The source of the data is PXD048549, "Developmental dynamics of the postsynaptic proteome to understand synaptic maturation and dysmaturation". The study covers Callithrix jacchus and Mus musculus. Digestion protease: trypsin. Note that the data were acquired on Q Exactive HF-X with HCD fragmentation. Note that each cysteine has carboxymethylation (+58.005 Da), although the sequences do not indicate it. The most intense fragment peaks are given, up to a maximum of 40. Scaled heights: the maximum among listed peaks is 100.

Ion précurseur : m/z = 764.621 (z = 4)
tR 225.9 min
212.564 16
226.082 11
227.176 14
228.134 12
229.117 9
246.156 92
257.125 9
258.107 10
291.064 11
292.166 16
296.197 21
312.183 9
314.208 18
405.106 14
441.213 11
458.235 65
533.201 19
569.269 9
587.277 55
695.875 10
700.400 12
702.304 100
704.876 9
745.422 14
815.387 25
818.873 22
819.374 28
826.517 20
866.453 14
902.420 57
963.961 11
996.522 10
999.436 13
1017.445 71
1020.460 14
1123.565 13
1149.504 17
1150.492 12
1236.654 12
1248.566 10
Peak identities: {"227.176": "internal-II", "228.134": "internal-NL", "229.117": "internal-LD", "246.156": "y2", "291.064": "internal-CE", "292.166": "b2", "296.197": "internal-SII-H2O", "314.208": "internal-SII", "405.106": "internal-CEN", "441.213": "y4-NH3", "458.235": "y4", "569.269": "y5-H2O", "587.277": "y5", "695.875": "b12-H2O²⁺", "702.304": "y6", "704.876": "b12²⁺", "815.387": "y7", "902.420": "y8", "999.436": "y9-H2O", "1017.445": "y9", "1236.654": "b10"}
Suggested sequence: KYPNKYESIIATLCENLDSLDEPDAR (prob. 90%)
Chemical formula: C132H207N33O48S | Monoisotopic mass: 3054.4492 Da | Matched intensity: 70% | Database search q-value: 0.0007